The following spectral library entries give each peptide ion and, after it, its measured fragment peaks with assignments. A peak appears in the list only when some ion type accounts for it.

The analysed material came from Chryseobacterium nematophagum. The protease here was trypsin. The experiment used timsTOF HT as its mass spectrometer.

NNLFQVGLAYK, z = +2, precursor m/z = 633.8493
229.093(5) <b2+>
310.176(6) <y2+>
325.150(7) <b3-NH3+>
342.178(18) <b3+>
375.200(3) <internal-NLF>
381.211(13) <y3+>
472.222(6) <b4-NH3+>
489.248(6) <b4+>
551.321(39) <y5+>
650.390(40) <y6+>
761.419(15) <y7-NH3+>
778.448(51) <y7+>
908.487(5) <y8-NH3+>
925.516(100) <y8+>
1038.600(27) <y9+>
P(correct): 99%

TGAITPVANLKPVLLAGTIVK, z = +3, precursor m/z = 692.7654
230.114(5) <b3+>
315.201(6) <a4+>
343.197(2) <b4+>
426.233(4) <b5-H2O+>
444.247(8) <b5+>
505.836(3) <y10++>
588.370(5) <y6+>
623.390(5) <internal-PVANLK>
814.539(3) <y8+>
920.519(3) <b10-H2O+>
988.118(4) <y20++>
1010.661(22) <y10+>
1138.759(2) <y11+>
1365.885(4) <y13+>
1436.929(10) <y14+>
1535.999(3) <y15+>
1616.017(5) <y16-NH3+>
1633.044(100) <y16+>
1734.088(87) <y17+>
1847.178(23) <y18+>
1900.187(2) <y19-H2O+>
1918.200(12) <y19+>
1975.245(6) <y20+>
P(correct): 99%

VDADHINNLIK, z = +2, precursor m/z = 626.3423
324.131(3) <internal-ADH>
342.180(4) <internal-INN>
487.327(3) <y4+>
510.233(8) <a5+>
538.230(8) <b5+>
601.369(15) <y5+>
651.310(11) <b6+>
714.455(17) <y6+>
765.355(10) <b7+>
851.402(4) <a8+>
851.514(21) <y7+>
861.391(3) <b8-H2O+>
862.372(3) <b8-NH3+>
879.397(43) <b8+>
964.482(6) <a9+>
966.540(8) <y8+>
974.468(5) <b9-H2O+>
992.483(29) <b9+>
1037.581(31) <y9+>
1105.562(7) <b10+>
1152.604(30) <y10+>
1251.674(100) <parent+>
P(correct): 99%